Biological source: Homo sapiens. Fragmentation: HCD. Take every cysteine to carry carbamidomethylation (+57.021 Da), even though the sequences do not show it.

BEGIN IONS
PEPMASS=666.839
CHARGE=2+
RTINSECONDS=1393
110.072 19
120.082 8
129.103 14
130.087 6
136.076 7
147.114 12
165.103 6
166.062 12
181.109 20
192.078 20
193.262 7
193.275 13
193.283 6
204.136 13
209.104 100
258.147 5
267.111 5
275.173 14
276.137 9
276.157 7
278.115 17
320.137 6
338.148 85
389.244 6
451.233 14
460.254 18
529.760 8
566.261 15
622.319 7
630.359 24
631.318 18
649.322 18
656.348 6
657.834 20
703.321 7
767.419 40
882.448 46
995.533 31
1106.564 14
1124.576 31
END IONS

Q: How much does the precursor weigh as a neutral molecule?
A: The calculation (m/z − 1.00728) × 2 returns 1331.663 Da.

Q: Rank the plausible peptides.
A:
- AHEIN(deam)HGIGQAGK | firm, 99%

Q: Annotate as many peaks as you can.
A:
110.072 → imm. H
129.103 → y1-18
130.087 → y1-17
147.114 → y1
181.109 → a2
204.136 → y2
209.104 → b2
258.147 → y3-17
267.111 → internal HE
275.173 → y3
320.137 → b3-18
338.148 → b3
451.233 → b4
460.254 → y5
529.760 → b10^2+
566.261 → b5
622.319 → y12-18^2+
630.359 → y7
631.318 → y12^2+
657.834 → p-18^2+
703.321 → b6
767.419 → y8
882.448 → y9
995.533 → y10
1106.564 → y11-18
1124.576 → y11

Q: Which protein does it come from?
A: Suprabasin (SBSN, Q6UWP8), residues 98 to 110.

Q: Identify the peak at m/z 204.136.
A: What appears at m/z 204.136 is y2, namely the last 2 residues (GK), charge 1+.

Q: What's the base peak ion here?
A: m/z: 209.104 | Ion: b2 | Description: the first 2 residues (AH), charge 1+